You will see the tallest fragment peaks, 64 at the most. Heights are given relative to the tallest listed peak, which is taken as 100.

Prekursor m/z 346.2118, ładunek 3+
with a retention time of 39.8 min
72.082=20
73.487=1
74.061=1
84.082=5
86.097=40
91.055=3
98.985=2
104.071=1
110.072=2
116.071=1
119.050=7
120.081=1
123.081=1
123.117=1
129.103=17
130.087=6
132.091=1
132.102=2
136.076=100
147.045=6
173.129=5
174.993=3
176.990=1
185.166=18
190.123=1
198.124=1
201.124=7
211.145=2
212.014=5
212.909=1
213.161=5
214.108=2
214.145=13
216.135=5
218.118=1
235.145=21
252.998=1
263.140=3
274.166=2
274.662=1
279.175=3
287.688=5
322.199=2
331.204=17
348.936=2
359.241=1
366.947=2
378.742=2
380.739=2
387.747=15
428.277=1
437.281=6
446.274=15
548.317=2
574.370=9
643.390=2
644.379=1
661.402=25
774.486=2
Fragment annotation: y1+ +L at 132.102, y3+ +RA at 359.241, y4+ +S at 446.274, y5+ +K at 574.370, y5++ at 287.688, y6+ +S at 661.402, y6++ at 331.204, y7+ +L at 774.486, y7++ at 387.747, y8++ +V at 437.281, b2+ +YV at 263.140, y5-NH3++ at 279.175, y6-H2O+ at 643.390, y6-NH3+ at 644.379, y6-H2O++ at 322.199, y7-H2O++ at 378.742, y8-H2O++ at 428.277, a2+ at 235.145, internal-LS-CO at 173.129, internal-VL-CO at 185.166, internal-SK-H2O at 198.124, internal-LS at 201.124, internal-VL at 213.161, internal-SK at 216.135, V immonium at 72.082, K-NH3 immonium at 84.082, L/I immonium at 86.097, Y immonium at 136.076
First choice: YVLSKSRAL (99%)
Chemical formula: C47H81N13O13; Monoisotopic mass: 1035.6077 Da; Precursor mass error: +5.7 ppm; Backbone bonds with an ion: 7 of 8; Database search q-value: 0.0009; Source protein: Glycerol-3-phosphate dehydrogenase, mitochondrial (GPD2, P43304); Observed mass: 1035.614 Da

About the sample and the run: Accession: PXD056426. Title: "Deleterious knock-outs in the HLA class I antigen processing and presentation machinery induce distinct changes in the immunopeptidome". The origin of the sample is Homo sapiens. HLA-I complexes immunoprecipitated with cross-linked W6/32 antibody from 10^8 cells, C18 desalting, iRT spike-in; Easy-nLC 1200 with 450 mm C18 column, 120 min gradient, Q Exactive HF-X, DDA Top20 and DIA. Recorded for this sample: strain: HAP1; material: cultured cells; extract: HLA class I immunopeptides (W6/32 immunoprecipitation). Which protease was used? None; the peptides were measured undigested. Frag. method: HCD.